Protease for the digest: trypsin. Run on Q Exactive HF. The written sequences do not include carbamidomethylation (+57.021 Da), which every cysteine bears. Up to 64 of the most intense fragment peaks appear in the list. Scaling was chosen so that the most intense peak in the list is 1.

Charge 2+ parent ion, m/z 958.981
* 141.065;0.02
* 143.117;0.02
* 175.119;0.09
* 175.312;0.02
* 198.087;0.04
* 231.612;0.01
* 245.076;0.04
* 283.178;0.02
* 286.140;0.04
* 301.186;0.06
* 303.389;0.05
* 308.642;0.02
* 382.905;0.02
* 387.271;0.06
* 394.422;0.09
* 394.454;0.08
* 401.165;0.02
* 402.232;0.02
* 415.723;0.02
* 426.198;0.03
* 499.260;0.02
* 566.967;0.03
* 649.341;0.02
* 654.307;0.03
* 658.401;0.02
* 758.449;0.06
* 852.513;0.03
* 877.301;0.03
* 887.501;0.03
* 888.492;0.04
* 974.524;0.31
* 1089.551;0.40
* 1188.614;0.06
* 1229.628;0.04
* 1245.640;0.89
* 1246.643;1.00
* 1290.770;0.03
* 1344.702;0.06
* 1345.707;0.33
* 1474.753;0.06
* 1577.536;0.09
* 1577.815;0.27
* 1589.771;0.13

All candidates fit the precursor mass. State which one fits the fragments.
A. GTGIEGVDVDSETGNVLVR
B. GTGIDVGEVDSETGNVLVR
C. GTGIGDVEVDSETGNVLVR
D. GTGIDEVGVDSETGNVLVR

D fits best.

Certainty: 99%
Fragment ions:
y(1) 175.119
y(3) 387.271
y(7) 758.449
y(8) 887.501
y(9) 974.524
y(10) 1089.551
y(11) 1188.614
y(12) 1245.640
y(13) 1344.702
b(2)-18 141.065
b(3)-18 198.087
b(5)-18 426.198
b(7)-18 654.307
internal DE 245.076
internal GID 286.140
internal DEVG 401.165
y(12) iso1 1246.643